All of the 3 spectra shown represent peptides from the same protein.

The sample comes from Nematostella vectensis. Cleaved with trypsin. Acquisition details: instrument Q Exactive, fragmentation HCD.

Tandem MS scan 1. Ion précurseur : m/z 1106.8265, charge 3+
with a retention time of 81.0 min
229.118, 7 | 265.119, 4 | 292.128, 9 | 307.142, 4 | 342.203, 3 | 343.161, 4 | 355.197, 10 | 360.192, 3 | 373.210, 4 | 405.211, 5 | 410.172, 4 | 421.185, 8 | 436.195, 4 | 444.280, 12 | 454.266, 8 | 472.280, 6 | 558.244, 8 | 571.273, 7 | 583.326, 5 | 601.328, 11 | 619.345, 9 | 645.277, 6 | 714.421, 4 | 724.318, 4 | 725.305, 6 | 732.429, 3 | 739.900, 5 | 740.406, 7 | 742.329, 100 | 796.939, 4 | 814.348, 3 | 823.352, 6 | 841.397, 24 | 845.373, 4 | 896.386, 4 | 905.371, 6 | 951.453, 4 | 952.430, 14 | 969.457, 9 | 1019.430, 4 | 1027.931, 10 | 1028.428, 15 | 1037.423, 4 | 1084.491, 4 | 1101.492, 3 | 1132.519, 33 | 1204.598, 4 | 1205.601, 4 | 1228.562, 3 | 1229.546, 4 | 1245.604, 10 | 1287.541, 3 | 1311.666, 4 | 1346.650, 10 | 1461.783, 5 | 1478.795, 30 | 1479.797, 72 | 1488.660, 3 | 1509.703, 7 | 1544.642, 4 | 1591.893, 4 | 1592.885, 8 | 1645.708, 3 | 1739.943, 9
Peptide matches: {"LDLDDQYC[Carbamidomethyl]QHQETYYTIYQVPSHNC[Carbamidomethyl]K": "confident, 99%"}
Annotated peaks: b2 229.12, int(TY) 265.12, int(QY) 292.13, y2 307.14, b3 342.20, int(IYQ) 405.21, y3 421.19, int(PSHN) 436.20, y4 558.24, y5 645.28, y6-H2O 724.32, y6-NH3 725.31, y6 742.33, y7 841.40, b7-H2O 845.37, b14^2+ 905.37, y8-H2O 951.45, y8-NH3 952.43, y8 969.46, b16-H2O^2+ 1028.43, b16^2+ 1037.42, y17^2+ 1084.49, y9 1132.52, y10 1245.60, y11 1346.65, y12 1509.70

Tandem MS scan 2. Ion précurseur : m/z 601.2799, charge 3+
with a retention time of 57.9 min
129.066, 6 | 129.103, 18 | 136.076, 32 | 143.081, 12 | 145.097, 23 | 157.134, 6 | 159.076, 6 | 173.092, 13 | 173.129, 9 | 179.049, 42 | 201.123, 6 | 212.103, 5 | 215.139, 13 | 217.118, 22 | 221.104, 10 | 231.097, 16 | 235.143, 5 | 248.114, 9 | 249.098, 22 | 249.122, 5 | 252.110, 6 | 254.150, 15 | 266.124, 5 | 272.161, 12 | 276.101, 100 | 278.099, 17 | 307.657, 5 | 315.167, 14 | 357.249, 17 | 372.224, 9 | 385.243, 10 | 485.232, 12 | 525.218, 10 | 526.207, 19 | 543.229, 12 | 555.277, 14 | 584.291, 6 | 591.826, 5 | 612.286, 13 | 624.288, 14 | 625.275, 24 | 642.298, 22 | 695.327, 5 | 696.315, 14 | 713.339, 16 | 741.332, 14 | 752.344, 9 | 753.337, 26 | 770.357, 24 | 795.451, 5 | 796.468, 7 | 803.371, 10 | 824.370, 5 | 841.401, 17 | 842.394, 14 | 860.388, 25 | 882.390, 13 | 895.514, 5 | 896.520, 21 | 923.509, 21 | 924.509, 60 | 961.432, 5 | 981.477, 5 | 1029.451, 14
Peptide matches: {"QHYNVAGATGGFNHVET": "confident, 99%"}
Annotated peaks: Y immonium 136.08, y2-H2O 231.10, b2-H2O 248.11, b2-NH3 249.10, b2 266.12, y4 485.23, b4-H2O 525.22, b4-NH3 526.21, b4 543.23, b5-H2O 624.29, b5-NH3 625.28, b5 642.30, b6-H2O 695.33, b6-NH3 696.32, b6 713.34, b7-H2O 752.34, b7-NH3 753.34, b7 770.36, y7 803.37, b8-NH3 824.37, b8 841.40, y8 860.39, y9 961.43

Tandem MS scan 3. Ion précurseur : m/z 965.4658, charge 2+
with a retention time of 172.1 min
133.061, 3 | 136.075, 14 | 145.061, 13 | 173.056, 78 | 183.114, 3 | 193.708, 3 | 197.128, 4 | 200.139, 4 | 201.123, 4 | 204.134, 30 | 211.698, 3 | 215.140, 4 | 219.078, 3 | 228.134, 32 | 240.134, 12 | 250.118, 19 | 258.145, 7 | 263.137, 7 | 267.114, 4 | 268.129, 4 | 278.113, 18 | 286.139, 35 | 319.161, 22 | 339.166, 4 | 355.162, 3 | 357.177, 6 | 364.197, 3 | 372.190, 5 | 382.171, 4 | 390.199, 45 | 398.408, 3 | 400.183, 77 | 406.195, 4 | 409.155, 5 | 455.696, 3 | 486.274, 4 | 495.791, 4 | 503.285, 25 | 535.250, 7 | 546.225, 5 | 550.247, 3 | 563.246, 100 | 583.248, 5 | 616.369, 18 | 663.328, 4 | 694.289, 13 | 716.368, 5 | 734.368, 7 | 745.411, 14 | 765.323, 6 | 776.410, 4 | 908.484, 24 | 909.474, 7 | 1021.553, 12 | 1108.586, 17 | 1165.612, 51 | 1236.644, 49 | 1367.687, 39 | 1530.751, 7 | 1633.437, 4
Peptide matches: {"[Carbamyl]-EINYMAGSLYELIADGK": "probable, 90%"}
Annotated peaks: Y immonium 136.08, a1 145.06, b1 173.06, int(SL-H2O) 183.11, int(IN-CO) 200.14, int(SL) 201.12, y2 204.13, int(IN) 228.13, int(NY-CO) 250.12, a2 258.15, b2-H2O 268.13, int(NY) 278.11, b2 286.14, y3 319.16, int(IADG) 357.18, a3 372.19, b3-H2O 382.17, y4 390.20, b3 400.18, int(LYE) 406.20, int(NYM) 409.16, y5 503.29, a4 535.25, b4-NH3 546.23, b4 563.25, y6 616.37, b5 694.29, y7 745.41, b6 765.32, y9 1021.55, y10 1108.59, y11 1165.61, y12 1236.64, y13 1367.69, y14 1530.75

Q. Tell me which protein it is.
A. Fibrinogen C-terminal domain-containing protein (NEMVEDRAFT_v1g248548, A7T1U4).

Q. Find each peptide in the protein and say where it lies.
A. LDLDDQYCQHQETYYTIYQVPSHNCK (62-87), QHYNVAGATGGFNHVET (197-213), EINYMAGSLYELIADGK (240-256).

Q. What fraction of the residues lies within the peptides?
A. 10% of the protein: 60 of 606 residues.